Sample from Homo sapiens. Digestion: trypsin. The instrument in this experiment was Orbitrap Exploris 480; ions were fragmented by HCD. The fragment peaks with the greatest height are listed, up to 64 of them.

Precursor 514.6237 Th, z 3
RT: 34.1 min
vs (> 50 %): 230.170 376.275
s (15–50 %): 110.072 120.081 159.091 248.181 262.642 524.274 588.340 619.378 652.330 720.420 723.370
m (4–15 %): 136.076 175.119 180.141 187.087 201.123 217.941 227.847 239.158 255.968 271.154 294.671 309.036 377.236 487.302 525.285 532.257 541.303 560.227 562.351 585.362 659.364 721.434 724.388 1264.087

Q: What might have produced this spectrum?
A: [TMT6plex]-FM[Oxidation]QAVTGWK[TMT6plex] 99%

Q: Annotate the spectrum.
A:
* 376.275 = y1 +K[TMT6plex]
* 562.351 = y2 +W
* 619.378 = y3 +G
* 720.420 = y4 +T
* 377.236 = b1 +[TMT6plex]-F
* 524.274 = b2 +M[Oxidation]
* 652.330 = b3 +Q
* 723.370 = b4 +A
* 201.123 = VT internal
* 120.081 = Imm-F
* 159.091 = Imm-W
* 230.170 = intact tag

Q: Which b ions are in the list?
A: b1, b2, b3 and b4.

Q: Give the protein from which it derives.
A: Angiotensinogen (AGT, P01019), residues 245 to 253.